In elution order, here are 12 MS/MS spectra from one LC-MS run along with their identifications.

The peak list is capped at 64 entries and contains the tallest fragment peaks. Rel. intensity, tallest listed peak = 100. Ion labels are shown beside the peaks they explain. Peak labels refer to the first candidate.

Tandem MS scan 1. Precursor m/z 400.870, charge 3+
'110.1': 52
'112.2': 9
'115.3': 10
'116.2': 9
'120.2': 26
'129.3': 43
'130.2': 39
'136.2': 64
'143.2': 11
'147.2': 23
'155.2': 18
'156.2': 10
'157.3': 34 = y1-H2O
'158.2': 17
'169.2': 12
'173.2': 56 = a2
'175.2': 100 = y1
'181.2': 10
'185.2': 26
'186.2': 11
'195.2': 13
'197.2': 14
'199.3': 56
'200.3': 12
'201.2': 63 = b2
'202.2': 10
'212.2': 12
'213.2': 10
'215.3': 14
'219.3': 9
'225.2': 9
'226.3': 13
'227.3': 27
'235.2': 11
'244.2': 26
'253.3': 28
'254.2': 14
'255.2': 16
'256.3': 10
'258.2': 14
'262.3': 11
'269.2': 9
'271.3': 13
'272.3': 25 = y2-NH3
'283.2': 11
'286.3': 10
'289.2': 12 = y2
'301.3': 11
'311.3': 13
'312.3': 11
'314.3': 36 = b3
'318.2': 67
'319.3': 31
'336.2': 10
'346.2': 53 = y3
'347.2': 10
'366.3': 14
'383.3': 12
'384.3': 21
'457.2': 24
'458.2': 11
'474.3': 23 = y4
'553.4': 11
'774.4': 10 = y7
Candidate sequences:
1. AEIIANDQGNR (98%)

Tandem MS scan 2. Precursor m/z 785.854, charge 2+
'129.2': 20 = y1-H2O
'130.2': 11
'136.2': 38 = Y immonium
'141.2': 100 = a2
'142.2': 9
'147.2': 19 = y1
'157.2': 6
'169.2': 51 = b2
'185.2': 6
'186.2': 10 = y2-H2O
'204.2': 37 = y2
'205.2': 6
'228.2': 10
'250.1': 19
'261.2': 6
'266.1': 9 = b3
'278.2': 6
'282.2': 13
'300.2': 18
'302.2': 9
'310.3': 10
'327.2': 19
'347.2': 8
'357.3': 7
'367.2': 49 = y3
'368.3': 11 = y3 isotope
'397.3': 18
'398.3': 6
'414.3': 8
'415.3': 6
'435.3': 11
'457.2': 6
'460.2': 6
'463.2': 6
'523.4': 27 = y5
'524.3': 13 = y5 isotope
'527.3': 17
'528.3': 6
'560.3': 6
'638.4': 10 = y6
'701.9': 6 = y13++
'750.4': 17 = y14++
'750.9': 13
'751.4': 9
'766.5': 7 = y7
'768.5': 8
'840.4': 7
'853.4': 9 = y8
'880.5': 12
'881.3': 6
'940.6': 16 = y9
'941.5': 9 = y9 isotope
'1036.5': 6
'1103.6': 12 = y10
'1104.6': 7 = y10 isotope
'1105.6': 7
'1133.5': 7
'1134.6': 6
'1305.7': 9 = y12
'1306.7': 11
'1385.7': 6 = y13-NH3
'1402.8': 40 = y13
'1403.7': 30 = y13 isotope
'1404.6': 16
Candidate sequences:
1. APPSDYSSQDGVYGK (99%)

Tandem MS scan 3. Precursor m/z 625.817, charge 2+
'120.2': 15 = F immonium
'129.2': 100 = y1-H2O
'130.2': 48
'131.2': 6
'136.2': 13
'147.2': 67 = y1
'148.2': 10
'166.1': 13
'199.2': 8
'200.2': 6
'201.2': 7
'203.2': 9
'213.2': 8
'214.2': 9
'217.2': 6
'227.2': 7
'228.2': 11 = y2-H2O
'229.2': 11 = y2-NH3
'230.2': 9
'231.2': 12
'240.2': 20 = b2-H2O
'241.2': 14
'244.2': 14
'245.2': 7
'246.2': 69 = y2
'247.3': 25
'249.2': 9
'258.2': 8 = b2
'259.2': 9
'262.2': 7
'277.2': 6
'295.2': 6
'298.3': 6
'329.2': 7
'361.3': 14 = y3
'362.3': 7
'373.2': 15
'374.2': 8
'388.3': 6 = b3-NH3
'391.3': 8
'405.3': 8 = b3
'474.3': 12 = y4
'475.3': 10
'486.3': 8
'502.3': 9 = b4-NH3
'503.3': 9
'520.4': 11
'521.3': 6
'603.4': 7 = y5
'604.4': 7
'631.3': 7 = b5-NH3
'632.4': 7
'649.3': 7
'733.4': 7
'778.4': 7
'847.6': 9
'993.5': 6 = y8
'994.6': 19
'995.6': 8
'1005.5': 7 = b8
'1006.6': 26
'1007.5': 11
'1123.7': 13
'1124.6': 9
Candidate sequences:
1. KEFNEELDVK (99%)

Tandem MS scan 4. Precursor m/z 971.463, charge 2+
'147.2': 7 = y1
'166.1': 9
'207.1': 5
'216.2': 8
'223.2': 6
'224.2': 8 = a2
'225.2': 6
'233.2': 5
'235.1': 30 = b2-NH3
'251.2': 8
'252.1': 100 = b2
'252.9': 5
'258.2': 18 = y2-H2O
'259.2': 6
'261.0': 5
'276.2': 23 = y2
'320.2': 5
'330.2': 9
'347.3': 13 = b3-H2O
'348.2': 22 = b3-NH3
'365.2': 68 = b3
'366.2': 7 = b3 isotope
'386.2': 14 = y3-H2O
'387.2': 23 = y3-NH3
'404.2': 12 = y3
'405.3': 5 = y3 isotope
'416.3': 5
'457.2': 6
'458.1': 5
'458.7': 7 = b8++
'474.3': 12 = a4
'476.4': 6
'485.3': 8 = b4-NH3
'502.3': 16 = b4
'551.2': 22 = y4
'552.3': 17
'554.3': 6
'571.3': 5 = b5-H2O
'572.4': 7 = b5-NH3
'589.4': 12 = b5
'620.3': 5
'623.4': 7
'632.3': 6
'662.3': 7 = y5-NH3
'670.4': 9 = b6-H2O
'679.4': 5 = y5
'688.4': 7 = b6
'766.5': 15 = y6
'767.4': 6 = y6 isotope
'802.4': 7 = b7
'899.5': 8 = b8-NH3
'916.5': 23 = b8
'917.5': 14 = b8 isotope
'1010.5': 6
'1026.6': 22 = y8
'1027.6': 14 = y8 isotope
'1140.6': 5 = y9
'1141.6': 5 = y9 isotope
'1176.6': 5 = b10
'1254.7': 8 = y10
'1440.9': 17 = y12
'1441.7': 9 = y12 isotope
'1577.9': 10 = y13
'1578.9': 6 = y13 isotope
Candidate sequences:
1. NHLHSVNNPYSQFQEK (99%)

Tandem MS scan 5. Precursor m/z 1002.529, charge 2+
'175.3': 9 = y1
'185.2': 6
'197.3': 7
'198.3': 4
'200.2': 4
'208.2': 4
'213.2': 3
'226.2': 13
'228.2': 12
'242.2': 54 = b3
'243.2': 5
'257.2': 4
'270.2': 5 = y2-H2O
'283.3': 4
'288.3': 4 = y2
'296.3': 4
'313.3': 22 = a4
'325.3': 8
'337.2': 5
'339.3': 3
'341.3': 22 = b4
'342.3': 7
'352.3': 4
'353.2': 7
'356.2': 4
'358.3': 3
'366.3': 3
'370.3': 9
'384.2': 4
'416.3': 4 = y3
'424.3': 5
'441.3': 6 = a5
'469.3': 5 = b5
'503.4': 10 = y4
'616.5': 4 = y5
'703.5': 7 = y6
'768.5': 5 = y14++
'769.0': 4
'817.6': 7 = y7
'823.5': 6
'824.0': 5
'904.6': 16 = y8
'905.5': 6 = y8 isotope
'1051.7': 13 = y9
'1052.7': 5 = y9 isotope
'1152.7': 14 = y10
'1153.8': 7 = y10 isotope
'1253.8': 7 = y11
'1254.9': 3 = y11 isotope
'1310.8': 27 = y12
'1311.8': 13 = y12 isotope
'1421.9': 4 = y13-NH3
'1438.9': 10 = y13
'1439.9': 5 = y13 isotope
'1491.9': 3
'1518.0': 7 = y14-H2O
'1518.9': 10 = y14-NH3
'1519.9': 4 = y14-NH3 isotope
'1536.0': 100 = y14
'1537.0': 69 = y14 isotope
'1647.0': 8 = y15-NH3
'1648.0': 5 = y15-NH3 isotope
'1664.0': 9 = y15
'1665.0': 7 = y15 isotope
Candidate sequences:
1. AGLVQPQGTTFSNSISQLR (99%)

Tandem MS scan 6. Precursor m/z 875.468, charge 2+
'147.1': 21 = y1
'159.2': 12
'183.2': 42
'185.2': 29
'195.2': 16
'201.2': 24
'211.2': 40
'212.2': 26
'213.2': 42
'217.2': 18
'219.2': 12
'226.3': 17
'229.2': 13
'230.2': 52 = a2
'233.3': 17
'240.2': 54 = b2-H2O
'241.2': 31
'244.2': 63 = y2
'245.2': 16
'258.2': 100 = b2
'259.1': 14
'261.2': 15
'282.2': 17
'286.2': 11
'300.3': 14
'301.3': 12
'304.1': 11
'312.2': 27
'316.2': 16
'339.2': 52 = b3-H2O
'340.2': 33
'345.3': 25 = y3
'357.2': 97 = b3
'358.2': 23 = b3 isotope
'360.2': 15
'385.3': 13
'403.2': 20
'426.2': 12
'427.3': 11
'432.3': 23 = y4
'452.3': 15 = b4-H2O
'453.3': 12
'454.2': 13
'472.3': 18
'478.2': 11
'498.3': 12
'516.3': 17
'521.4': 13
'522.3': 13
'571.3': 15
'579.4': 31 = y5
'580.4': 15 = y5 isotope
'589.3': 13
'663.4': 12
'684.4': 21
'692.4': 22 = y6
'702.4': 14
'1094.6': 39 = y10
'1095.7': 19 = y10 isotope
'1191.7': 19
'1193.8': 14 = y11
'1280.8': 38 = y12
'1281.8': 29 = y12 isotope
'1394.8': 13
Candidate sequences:
1. QEVISVSSEVLFSTPK (99%)

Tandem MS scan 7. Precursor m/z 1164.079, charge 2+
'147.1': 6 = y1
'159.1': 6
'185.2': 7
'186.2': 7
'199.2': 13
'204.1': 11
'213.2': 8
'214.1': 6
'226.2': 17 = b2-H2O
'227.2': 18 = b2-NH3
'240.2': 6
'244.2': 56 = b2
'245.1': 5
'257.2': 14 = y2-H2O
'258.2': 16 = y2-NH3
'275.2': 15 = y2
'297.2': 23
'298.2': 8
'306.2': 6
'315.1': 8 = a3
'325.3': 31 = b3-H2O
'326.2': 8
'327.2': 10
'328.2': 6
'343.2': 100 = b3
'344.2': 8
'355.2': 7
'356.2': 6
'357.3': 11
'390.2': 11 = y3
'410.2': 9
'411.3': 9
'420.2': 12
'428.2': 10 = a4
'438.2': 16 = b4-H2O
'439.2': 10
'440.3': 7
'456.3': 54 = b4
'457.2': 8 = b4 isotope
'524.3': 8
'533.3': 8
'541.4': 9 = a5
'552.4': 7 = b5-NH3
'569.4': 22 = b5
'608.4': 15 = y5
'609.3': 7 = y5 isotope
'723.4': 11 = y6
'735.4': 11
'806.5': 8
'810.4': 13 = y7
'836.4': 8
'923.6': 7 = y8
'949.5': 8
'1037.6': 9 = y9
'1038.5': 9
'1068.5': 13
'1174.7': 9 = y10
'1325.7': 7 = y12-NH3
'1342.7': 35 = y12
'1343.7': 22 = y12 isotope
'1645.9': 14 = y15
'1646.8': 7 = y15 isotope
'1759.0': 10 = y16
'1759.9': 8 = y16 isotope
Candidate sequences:
1. ENVLIISTDPAHNISDAFDQK (99%)

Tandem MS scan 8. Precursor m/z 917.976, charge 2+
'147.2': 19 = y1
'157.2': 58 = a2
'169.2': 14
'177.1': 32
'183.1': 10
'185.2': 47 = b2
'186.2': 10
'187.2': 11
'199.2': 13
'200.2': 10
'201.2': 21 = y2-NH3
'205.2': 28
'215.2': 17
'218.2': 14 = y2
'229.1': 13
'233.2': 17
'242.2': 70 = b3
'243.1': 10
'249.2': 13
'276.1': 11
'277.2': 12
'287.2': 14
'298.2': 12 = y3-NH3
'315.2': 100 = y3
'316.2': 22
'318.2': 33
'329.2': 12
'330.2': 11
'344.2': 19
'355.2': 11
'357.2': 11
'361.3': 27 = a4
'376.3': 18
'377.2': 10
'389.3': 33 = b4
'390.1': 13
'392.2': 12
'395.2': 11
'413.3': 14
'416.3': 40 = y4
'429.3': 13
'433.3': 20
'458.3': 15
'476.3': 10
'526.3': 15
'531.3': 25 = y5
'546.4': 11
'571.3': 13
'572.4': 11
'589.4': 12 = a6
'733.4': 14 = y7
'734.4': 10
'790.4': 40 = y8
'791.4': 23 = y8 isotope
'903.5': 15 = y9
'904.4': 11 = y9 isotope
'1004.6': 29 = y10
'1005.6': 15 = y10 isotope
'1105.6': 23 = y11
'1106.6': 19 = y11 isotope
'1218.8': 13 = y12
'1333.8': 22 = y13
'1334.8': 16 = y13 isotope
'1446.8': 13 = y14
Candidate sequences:
1. AIGFLDLTTLGSDDTPAK (99%)

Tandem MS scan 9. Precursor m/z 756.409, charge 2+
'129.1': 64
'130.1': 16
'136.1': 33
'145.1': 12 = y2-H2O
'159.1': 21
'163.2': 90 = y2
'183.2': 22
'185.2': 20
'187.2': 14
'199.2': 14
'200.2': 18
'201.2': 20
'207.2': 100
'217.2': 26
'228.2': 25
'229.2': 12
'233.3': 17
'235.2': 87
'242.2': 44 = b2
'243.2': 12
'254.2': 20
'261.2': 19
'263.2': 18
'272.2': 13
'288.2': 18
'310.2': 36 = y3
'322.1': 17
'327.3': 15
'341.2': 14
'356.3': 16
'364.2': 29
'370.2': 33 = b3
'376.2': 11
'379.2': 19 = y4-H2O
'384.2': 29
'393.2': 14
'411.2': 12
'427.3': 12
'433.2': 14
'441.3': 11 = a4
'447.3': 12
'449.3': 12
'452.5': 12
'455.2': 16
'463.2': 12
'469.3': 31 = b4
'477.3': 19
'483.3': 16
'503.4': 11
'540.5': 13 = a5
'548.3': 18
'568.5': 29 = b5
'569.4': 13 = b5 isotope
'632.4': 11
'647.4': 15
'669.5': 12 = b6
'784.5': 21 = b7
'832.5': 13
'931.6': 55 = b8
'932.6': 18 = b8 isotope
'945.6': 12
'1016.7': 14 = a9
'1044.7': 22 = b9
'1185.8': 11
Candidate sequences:
1. LKQVVTDFLASFSG (99%)

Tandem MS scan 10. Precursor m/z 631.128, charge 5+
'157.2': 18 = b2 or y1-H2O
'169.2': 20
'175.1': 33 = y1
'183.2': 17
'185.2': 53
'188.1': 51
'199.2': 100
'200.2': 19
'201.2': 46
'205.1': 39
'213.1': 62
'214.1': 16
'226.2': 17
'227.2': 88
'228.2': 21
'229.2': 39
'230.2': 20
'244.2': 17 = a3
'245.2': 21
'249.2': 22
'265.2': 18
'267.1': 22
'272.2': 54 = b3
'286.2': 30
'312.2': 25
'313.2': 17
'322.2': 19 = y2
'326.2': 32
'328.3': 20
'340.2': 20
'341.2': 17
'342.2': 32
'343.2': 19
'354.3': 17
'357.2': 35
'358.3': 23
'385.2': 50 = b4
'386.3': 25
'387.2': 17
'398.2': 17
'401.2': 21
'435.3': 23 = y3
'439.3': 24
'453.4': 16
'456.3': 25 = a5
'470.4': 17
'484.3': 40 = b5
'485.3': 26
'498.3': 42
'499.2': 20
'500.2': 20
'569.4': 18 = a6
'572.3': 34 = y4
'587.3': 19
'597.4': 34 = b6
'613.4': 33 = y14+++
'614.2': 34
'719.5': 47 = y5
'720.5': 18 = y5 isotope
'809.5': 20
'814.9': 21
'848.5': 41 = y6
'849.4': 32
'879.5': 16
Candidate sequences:
1. VGDIVLLPEYGGTKVEFEDNKEFHLFR (99%)

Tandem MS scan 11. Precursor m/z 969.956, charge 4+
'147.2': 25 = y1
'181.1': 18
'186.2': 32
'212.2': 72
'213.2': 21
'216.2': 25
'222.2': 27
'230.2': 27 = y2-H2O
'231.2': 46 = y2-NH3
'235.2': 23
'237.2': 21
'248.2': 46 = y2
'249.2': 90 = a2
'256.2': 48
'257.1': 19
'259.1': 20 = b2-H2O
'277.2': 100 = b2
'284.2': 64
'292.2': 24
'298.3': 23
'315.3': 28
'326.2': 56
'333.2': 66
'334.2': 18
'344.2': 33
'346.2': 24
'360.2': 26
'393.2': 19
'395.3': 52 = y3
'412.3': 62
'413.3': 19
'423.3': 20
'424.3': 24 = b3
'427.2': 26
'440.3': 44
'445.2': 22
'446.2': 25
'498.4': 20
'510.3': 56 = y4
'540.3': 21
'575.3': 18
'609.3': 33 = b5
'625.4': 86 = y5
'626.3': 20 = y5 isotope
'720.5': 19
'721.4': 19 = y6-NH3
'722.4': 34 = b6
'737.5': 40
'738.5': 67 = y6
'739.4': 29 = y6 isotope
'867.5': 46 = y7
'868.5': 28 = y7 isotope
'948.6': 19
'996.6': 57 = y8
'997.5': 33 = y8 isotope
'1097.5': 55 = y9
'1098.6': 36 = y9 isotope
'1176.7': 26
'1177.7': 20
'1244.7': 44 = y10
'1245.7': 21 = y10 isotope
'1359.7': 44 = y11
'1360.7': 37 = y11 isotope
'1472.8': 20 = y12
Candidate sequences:
1. FEFGQISQQTYQPWKPNNPNLDFTEEIDDFTK (99%)

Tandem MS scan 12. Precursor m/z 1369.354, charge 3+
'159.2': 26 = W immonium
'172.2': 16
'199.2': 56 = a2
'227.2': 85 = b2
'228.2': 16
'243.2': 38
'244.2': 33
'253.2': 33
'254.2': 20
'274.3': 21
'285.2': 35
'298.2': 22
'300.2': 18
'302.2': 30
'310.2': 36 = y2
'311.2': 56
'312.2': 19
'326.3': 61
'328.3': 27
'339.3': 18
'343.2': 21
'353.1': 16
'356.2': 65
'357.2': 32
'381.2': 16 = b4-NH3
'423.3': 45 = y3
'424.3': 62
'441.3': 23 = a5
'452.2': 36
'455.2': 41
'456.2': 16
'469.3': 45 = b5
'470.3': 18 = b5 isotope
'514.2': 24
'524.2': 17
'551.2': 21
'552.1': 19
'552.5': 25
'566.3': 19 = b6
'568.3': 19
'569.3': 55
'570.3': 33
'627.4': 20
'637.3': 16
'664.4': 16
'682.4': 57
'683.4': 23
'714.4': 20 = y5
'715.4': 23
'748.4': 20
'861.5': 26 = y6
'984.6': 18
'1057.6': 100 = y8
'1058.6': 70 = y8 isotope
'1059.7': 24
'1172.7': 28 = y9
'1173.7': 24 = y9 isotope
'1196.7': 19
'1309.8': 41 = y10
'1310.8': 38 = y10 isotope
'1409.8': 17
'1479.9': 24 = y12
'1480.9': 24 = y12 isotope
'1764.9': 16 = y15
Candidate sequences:
1. LLGNAPEVENIWDYTPSSLELGEVAVHDPVFYQLYK (90%)

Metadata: This one is from Apis mellifera. Recorded for this sample: material: hemocytes; extract: cell-surface tryptic shaving peptides. The digesting enzyme was trypsin. Instrument: Orbitrap Exploris 240; fragmentation: HCD. Fragment tolerance: 0.5 m/z.